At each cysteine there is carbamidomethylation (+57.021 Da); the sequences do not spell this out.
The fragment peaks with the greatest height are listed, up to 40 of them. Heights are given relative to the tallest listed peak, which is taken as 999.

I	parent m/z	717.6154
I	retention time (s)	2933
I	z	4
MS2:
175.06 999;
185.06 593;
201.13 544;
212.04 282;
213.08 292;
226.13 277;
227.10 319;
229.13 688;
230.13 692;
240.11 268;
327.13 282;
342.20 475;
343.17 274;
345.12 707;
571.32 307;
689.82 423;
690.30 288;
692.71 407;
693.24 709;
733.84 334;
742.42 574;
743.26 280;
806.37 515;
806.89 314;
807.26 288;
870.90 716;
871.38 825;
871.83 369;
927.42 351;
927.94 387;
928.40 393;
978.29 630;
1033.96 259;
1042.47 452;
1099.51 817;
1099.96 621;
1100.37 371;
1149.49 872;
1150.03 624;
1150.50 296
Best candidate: TKDLIVDQTIEKVSFCAPDRNFDR, probability 99%
Mods: only the fixed ones; Elemental formula: C124H199N35O41S; Precursor error: +1.4 ppm; Explained intensity: 49%; Bonds covered: 10 of 23; Neutral mass: 2866.432 Da
Identified fragments: 175.06 (y1), 212.04 (b2-H2O), 213.08 (b2-NH3), 230.13 (b2), 327.13 (b3-H2O), 345.12 (b3), 571.32 (b5), 690.30 (y5-NH3), 692.71 (b12^2 or y11^2), 742.42 (y12^2 or b13^2), 806.37 (y13^2), 871.38 (y14^2), 927.94 (y15^2), 978.29 (y16^2), 1042.47 (y17^2), 1099.51 (y18^2), 1149.49 (y19^2)

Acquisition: Sample from Homo sapiens. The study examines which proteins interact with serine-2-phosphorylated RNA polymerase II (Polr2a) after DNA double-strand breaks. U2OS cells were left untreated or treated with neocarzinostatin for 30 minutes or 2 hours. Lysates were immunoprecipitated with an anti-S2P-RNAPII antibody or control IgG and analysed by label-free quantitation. Conditions of this sample: strain: U2OS; material: cell lysate immunoprecipitate; treatment: neocarzinostatin; time: 2 h; antibody: control IgG; extract: immunoprecipitation, on-bead digestion. Peptides were generated by digestion with trypsin. The instrument was Orbitrap Fusion Lumos, and the fragmentation method was HCD. Fragments were measured at unit resolution, so match them within 0.5 m/z.